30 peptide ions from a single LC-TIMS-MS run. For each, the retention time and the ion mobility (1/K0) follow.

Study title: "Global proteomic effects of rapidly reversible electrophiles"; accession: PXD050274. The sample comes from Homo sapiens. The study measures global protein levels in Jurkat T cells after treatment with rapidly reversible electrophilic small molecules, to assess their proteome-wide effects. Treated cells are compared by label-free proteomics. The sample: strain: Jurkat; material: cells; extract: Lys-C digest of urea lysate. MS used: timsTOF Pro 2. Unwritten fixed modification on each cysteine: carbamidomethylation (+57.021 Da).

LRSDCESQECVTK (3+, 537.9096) RT 14.8 min; 1/K0 = 0.738
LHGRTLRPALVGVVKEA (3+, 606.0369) RT 24.2 min; 1/K0 = 0.856
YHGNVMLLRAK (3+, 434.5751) RT 22.0 min; 1/K0 = 0.743
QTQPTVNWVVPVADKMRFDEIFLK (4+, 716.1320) RT 45.2 min; 1/K0 = 0.952
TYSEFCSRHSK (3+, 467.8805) RT 15.1 min; 1/K0 = 0.711
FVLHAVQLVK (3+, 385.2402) RT 31.6 min; 1/K0 = 0.764
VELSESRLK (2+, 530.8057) RT 19.9 min; 1/K0 = 0.888
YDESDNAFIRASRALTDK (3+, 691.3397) RT 32.7 min; 1/K0 = 0.919
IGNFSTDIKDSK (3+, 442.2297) RT 23.3 min; 1/K0 = 0.730
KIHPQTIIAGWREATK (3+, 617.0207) RT 26.6 min; 1/K0 = 0.890
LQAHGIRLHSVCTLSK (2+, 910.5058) RT 21.9 min; 1/K0 = 1.144
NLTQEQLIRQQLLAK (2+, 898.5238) RT 31.3 min; 1/K0 = 1.150
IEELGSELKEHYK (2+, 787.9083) RT 24.1 min; 1/K0 = 1.056
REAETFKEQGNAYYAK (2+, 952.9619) RT 19.1 min; 1/K0 = 1.090
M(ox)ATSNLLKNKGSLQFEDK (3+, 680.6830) RT 38.7 min; 1/K0 = 0.914
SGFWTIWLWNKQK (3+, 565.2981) RT 44.9 min; 1/K0 = 0.809
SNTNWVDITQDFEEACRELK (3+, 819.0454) RT 44.1 min; 1/K0 = 0.945
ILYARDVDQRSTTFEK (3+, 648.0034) RT 23.8 min; 1/K0 = 0.895
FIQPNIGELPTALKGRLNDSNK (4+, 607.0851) RT 36.0 min; 1/K0 = 0.878
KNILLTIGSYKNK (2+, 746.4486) RT 27.8 min; 1/K0 = 1.014
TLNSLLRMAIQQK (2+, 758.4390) RT 37.0 min; 1/K0 = 1.058
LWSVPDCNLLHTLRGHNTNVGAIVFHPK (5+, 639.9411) RT 37.6 min; 1/K0 = 0.946
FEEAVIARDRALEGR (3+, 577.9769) RT 25.1 min; 1/K0 = 0.855
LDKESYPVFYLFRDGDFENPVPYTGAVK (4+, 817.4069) RT 44.5 min; 1/K0 = 0.980
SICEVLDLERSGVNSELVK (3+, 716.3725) RT 37.2 min; 1/K0 = 0.936
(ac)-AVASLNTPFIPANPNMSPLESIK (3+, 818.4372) RT 39.3 min; 1/K0 = 1.038
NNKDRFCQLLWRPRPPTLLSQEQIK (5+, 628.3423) RT 33.3 min; 1/K0 = 0.903
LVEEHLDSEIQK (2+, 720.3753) RT 23.3 min; 1/K0 = 0.994
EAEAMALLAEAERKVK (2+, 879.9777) RT 36.0 min; 1/K0 = 1.168
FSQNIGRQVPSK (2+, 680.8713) RT 19.8 min; 1/K0 = 0.994